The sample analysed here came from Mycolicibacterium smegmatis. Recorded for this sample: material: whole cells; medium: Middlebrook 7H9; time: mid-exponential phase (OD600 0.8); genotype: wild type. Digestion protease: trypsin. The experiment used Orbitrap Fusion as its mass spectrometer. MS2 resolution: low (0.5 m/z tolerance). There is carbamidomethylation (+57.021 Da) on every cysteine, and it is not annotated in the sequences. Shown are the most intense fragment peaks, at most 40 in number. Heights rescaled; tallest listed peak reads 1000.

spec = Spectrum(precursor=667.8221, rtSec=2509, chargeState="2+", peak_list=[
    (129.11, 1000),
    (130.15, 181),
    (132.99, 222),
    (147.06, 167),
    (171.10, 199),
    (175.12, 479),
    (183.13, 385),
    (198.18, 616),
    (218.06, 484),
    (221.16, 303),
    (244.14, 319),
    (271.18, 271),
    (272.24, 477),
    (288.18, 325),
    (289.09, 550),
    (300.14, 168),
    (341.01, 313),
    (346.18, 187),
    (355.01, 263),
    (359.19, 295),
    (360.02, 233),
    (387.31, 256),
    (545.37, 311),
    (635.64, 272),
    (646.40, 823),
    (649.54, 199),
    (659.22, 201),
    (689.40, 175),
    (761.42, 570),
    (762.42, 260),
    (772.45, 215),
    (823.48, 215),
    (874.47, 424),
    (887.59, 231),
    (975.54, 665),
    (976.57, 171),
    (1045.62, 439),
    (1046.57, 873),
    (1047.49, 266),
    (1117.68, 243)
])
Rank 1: GCAATLDGSDVIR (0.99)
PTMs: only the fixed ones | Theoretical neutral mass: 1333.6296 Da | Backbone bonds with an ion: 9 of 12 | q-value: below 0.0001 | Observed mass: 1333.630 Da
Assignments: 175.12 [y1], 218.06 [b2], 271.18 [y2-NH3 or b3-H2O], 288.18 [y2], 289.09 [b3], 387.31 [y3], 646.40 [y6], 689.40 [b7], 761.42 [y7], 762.42 [y7 isotope], 874.47 [y8], 975.54 [y9], 976.57 [y9 isotope], 1046.57 [y10], 1047.49 [b11], 1117.68 [y11]